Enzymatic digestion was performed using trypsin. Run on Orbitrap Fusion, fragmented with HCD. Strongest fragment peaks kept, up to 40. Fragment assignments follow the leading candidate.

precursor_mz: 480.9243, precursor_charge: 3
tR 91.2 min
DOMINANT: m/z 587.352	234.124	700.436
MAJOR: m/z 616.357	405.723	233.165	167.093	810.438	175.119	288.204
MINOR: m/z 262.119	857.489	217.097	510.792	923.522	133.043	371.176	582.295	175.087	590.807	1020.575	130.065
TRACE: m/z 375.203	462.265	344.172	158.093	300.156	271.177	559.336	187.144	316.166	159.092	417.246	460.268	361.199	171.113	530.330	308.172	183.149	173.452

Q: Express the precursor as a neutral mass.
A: 1439.751 Da = 3 × (m/z − 1.00728).

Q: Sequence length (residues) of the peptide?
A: Its length is 11 residues.

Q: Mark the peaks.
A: 175.119 y1 +R; 361.199 y2 +W; 460.268 y3 +V; 559.336 y4 +V; 616.357 y5 +G; 810.438 y6 +H[Carbamidomethyl]; 405.723 y6^2+; 923.522 y7 +L; 462.265 y7^2+; 1020.575 y8 +P; 510.792 y8^2+; 590.807 y9^2+ +C[Carbamidomethyl]; 158.093 y1-NH3; 344.172 y2-NH3; 582.295 y9-NH3^2+; 233.165 a2; 308.172 int LH[Carbamidomethyl]; 371.176 int IC[Carbamidomethyl]P; 133.043 Imm-C(cam); 159.092 Imm-W

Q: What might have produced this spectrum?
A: FIC[Carbamidomethyl]PLH[Carbamidomethyl]GVVWR
Posterior probability: 0.90
Alternatives: none close

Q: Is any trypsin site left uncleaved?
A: Zero missed sites.